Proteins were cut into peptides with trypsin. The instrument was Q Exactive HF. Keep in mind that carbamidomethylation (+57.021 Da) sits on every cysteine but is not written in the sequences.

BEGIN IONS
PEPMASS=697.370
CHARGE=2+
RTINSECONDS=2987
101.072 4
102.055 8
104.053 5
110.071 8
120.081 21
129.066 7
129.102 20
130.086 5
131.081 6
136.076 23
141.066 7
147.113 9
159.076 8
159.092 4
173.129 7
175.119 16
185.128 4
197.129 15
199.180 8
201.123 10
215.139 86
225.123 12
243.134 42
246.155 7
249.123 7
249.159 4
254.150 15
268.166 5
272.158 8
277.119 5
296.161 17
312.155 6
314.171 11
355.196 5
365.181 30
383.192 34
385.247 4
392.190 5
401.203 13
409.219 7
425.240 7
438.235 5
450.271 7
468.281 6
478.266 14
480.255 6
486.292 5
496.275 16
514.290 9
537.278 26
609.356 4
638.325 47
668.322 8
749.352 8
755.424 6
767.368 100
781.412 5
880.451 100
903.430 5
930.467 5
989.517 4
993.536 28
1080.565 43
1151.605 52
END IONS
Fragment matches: 175.119 is y1 | 246.155 is y2 | 409.219 is y3 | 480.255 is y4 | 537.278 is y5 | 638.325 is y6 | 767.368 is y7 | 880.451 is y8 | 993.536 is y9 | 1080.565 is y10 | 1151.605 is y11 | 243.134 is b2 | 314.171 is b3 | 401.203 is b4 | 514.290 is b5 | 392.190 is y3-NH3 | 749.352 is y7-H2O | 225.123 is b2-H2O | 296.161 is b3-H2O | 383.192 is b4-H2O | 496.275 is b5-H2O | 609.356 is b6-H2O | 102.055 is a1 | 215.139 is a2 | 486.292 is a5 | 101.072 is int(GA-CO) | 129.066 is int(GA) | 131.081 is int(AS-CO) | 141.066 is int(AS-H2O) | 159.076 is int(AS) | 173.129 is int(SL-CO) | 185.128 is int(IA) | 201.123 is int(SL) | 254.150 is int(IAS-H2O) | 272.158 is int(IAS) | 385.247 is int(IASL) | 136.076 is immonium Y
Best match: EIASLIETGAYAR
Probability: 99%
Mods: none
Elemental formula: C61H100N16O21
Calculated monoisotopic mass: 1392.7249 Da
Explained intensity: 78%
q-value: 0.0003
Residues the ladder does not order: E1-I2